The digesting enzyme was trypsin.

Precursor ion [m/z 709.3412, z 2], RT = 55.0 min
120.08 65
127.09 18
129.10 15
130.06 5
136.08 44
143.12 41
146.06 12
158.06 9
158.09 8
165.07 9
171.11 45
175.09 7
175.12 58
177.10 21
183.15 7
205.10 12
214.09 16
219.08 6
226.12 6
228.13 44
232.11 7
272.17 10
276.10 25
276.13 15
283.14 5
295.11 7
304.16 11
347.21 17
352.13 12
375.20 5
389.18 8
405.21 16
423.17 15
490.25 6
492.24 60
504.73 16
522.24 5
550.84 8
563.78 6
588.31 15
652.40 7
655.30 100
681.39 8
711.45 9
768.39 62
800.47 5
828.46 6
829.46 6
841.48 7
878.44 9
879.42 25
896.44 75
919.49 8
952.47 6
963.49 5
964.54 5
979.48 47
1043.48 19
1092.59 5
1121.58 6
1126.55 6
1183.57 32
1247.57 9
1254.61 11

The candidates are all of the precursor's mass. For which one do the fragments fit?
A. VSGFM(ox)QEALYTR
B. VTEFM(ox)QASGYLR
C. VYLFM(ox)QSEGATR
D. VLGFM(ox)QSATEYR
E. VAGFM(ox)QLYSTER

Answer: E

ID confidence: 0.99
Peak annotations: 175.12 y1, 304.16 y2, 405.21 y3, 492.24 y4, 655.30 y5, 768.39 y6, 896.44 y7, 1043.48 y8, 1247.57 y10, 171.11 b2, 228.13 b3, 375.20 b4, 158.09 y1-17, 878.44 y7-18, 879.42 y7-17, 979.48 y8-64, 1126.55 y9-64, 1183.57 y10-64, 1254.61 y11-64, 143.12 a2, 347.21 a4, 177.10 int GF-28, 205.10 int GF, 276.10 int M(ox)Q, 276.13 int AGF, 295.11 int FM(ox), 352.13 int GFM(ox), 389.18 int M(ox)QL, 423.17 int FM(ox)Q, 120.08 immonium F, 136.08 immonium Y